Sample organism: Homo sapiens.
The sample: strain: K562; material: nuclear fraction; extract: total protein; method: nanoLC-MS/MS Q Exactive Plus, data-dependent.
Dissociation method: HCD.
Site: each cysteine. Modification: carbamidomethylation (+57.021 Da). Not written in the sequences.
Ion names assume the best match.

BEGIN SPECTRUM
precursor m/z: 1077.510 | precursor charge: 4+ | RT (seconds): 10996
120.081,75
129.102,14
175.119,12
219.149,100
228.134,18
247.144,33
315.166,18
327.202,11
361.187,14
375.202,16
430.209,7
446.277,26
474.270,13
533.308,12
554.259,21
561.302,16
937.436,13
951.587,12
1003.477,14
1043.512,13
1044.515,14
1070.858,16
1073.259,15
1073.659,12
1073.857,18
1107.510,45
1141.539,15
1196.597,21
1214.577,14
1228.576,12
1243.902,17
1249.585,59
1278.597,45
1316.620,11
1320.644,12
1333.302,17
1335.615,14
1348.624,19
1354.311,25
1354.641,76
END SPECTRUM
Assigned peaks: 175.119 = y1 +R; 1107.510 = y9; 554.259 = y9++; 1249.585 = y32+++; 1278.597 = y33+++ +S; 1354.311 = y36+++ +GGL; 247.144 = b2 +FV; 361.187 = b4 +GG; 474.270 = b5 +L; 561.302 = b6 +S; 1043.512 = y9-CH4SO; 219.149 = a2; 446.277 = a5; 533.308 = a6; 1073.259 = precursor-NH3++++; 228.134 = internal NI; 315.166 = internal GGLS; 327.202 = internal VGGL; 120.081 = imm(F); 1044.515 = y9-CH4SO M+1; 1354.641 = y36+++ M+1
Peptide call: FVGGLSPDTSEEQIKEYFGAFGEIENIELPM(ox)DTKTNER (confidence 60%)